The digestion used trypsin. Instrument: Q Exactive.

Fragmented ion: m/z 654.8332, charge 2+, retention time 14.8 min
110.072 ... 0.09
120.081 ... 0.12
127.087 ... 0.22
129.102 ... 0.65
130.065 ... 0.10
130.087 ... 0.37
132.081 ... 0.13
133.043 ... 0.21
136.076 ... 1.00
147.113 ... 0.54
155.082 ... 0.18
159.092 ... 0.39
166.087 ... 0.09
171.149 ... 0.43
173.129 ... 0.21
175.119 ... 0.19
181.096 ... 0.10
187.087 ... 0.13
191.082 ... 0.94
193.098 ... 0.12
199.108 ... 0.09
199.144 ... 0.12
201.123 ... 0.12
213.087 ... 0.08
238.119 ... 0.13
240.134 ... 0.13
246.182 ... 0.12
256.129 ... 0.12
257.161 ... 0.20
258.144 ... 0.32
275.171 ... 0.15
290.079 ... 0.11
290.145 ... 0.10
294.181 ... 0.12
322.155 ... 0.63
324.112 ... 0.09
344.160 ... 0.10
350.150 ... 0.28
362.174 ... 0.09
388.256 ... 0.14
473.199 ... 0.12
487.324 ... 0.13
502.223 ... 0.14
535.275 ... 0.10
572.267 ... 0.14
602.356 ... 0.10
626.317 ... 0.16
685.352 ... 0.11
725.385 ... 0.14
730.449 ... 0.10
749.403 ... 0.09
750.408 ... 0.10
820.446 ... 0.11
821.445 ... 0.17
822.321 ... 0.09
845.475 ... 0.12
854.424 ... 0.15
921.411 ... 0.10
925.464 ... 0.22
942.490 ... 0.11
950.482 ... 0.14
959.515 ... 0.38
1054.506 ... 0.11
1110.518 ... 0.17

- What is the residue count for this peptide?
  10 residues.

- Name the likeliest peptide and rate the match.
  YWNDKDVLQK
Reliability: 99%

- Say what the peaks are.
  129.10: y1-H2O; 130.09: y1-NH3; 136.08: immonium Y; 147.11: y1; 159.09: immonium W; 257.16: y2-H2O; 258.14: y2-NH3; 275.17: y2; 322.16: a2; 350.15: b2; 388.26: y3; 473.20: internal NDKD; 487.32: y4; 602.36: y5; 730.45: y6; 845.48: y7; 921.41: b7; 942.49: y8-NH3; 959.52: y8

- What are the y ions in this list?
  y1, y2, y3, y4, y5, y6, y7 and y8.

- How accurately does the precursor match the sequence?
  That is an error of +0.6 ppm, since the calculated m/z is 654.8328.